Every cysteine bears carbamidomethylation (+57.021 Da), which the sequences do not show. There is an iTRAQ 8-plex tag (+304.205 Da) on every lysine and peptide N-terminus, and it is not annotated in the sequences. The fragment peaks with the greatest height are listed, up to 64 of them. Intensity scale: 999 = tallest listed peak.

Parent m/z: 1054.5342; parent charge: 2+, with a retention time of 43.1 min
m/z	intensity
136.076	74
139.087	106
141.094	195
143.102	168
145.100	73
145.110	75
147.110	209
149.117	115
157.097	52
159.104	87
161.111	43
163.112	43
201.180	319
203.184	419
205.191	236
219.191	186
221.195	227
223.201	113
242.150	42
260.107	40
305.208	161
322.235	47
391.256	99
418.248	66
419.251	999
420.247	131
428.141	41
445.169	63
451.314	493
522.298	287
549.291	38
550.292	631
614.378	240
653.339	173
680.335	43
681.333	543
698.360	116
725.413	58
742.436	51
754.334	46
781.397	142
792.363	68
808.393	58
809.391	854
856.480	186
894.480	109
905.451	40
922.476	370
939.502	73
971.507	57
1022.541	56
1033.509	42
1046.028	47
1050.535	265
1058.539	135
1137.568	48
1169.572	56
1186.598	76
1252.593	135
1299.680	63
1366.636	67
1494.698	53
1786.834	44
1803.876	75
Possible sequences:
1) NMMQLQSDNQYK [99%]
Modifications: only the fixed ones | Elemental formula: C75[13C]14H146N24[15N]2O28S2 | Matched intensity: 65% | Bond coverage: 11 of 11
Peak annotations:
451.31: y1
614.38: y2
742.44: y3
856.48: y4
971.51: y5
1058.54: y6
1186.60: y7
1299.68: y8
419.25: b1
550.29: b2
681.33: b3
809.39: b4
922.48: b5
1050.54: b6
1137.57: b7
1252.59: b8
1366.64: b9
1494.70: b10
725.41: y3-NH3
1169.57: y7-NH3
792.36: b4-NH3
905.45: b5-NH3
1033.51: b6-NH3
391.26: a1
522.30: a2
653.34: a3
781.40: a4
894.48: a5
1022.54: a6
1046.03: precursor-NH3^2
242.15: internal-QL
260.11: internal-MQ
445.17: internal-QSDN
136.08: immonium Y

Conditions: The sample comes from Sus scrofa domesticus. Conditions of this sample: run type: fraction series; strain: Duroc x Landrace x Large White crossbred; material: longissimus dorsi skeletal muscle; multiplexed diets: control (1.31% lysine), lysine deficiency (0.83% lysine), lysine rescue, pooled reference; fraction: 14. The proteins were cleaved with trypsin. Spectra were acquired by HCD fragmentation; the instrument was Orbitrap Fusion.